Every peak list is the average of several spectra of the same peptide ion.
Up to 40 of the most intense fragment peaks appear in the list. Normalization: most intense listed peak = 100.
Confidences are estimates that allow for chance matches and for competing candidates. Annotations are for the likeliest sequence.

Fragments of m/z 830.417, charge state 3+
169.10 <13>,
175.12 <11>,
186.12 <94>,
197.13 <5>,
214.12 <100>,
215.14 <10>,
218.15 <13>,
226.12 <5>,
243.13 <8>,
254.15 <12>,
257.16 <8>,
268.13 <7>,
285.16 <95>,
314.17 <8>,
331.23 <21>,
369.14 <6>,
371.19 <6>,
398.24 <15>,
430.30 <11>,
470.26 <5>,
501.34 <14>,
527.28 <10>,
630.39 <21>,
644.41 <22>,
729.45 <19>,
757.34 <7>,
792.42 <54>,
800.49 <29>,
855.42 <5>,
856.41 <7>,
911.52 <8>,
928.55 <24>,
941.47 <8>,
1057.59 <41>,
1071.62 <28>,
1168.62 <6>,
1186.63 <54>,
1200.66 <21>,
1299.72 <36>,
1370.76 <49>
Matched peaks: 218.15 = y2 +AK; 331.23 = y3 +L; 430.30 = y4 +V; 501.34 = y5 +A; 630.39 = y6 +E; 729.45 = y7 +V; 800.49 = y8 +A; 928.55 = y9 +Q; 1057.59 = y10 +E; 1186.63 = y11 +E; 1299.72 = y12 +L; 1370.76 = y13 +A; 243.13 = b2 +EL; 911.52 = y9-NH3; 1168.62 = y11-H2O; 215.14 = a2; 186.12 = internal-NV-CO; 214.12 = internal-NV; 285.16 = internal-NVA; 314.17 = internal-ALE; 371.19 = internal-AVEA; 398.24 = internal-NVAL
Top hit: ELMDNM(ox)RNVALEEQAVEAVLAK - tentative; ELM(ox)DNMRNVALEEQAVEAVLAK - tentative
From protein: Trigger factor (tig, P0A850); Taxon: Escherichia coli

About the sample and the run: Derived from Escherichia coli. Fragmentation mode: HCD.